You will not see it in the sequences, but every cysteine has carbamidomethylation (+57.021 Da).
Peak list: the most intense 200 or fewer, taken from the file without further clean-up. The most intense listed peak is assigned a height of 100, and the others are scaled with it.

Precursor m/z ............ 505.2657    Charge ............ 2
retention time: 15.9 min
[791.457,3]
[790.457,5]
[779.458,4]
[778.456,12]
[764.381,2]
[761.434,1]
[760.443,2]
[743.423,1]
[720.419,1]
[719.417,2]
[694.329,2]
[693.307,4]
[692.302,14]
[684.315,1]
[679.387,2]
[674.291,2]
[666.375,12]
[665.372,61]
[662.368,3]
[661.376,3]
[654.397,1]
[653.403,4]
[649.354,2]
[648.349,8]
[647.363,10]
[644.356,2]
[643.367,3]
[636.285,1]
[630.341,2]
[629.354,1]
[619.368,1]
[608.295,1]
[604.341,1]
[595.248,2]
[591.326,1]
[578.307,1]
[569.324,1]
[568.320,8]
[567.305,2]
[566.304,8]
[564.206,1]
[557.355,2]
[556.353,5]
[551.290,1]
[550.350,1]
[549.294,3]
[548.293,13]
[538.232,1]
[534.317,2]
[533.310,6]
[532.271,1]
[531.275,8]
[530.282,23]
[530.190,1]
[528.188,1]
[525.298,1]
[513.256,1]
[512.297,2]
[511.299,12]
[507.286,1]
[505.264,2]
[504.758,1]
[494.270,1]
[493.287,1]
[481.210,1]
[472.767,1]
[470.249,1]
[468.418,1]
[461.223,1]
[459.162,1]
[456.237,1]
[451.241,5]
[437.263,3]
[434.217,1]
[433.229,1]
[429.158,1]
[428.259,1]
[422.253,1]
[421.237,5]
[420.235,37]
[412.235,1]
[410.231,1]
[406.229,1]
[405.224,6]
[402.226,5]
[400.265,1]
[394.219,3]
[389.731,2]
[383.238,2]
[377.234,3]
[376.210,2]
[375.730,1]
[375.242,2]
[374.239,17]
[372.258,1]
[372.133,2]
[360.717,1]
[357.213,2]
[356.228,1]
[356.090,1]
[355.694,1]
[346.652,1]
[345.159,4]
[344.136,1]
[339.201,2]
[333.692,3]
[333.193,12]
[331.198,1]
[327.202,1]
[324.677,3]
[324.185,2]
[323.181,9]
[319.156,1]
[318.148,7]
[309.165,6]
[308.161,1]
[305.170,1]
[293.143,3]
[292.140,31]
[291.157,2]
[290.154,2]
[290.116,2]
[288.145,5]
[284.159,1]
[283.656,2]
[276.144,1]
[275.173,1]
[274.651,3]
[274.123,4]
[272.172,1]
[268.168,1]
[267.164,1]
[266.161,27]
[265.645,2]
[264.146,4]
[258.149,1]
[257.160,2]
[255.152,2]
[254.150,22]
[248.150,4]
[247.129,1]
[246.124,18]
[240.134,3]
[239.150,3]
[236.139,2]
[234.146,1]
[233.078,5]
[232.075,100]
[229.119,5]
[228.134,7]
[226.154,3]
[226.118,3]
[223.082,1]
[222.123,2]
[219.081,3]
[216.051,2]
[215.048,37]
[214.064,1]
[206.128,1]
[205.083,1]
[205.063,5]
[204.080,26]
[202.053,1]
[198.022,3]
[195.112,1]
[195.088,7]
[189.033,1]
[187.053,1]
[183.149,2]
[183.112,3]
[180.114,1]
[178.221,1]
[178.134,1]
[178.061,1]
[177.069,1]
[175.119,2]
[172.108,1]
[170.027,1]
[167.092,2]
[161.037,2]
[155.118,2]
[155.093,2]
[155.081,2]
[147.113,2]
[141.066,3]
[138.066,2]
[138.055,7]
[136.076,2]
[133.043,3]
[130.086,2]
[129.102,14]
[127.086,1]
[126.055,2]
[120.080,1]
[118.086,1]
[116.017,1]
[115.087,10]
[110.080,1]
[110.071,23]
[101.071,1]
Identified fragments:
imm(Q): 101.071
imm(H): 110.071
y(1): 118.086
imm(C(cam)): 133.043
a(2): 204.080
a(2) 13C: 205.083
b(2)-H2O: 214.064
y(2)-H2O: 228.134
y(2)-NH3: 229.119
b(2): 232.075
b(2) 13C: 233.078
int PGH: 292.140
int PGH 13C: 293.143
int GHK: 323.181
int GHK 13C: 324.185
y(6)-NH3++: 324.677
y(6)++: 333.193
y(6)++ 13C: 333.692
b(3): 345.159
y(3)-H2O: 356.228
y(3)-NH3: 357.213
y(3): 374.239
y(3) 13C: 375.242
y(7)++: 389.731
int HKQ: 394.219
int LPGH: 405.224
int LPGH 13C: 406.229
int PGHK: 420.235
int PGHK 13C: 421.237
int GHKQ: 451.241
y(4)-H2O: 493.287
y(4)-NH3: 494.270
p++: 505.264
y(4): 511.299
int PGHKQ: 548.293
int PGHKQ 13C: 549.294
y(5)-NH3: 551.290
y(5): 568.320
y(5) 13C: 569.324
a(6): 608.295
b(6): 636.285
y(6)-NH3: 648.349
y(6)-NH3 13C: 649.354
y(6): 665.372
y(6) 13C: 666.375
y(7)-NH3: 761.434
b(7): 764.381
y(7): 778.456
y(7) 13C: 779.458
Proposed sequence: ACLPGHKQV
Assignment confidence: 0.99
PTMs: only the fixed ones; Molecular formula: C43H72N14O12S; Theoretical neutral mass: 1008.5175 Da; Precursor error: -0.6 ppm; Order not fixed by the main ion series: A1-C2

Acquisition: The fragments were produced by HCD. Material: synthetic peptides.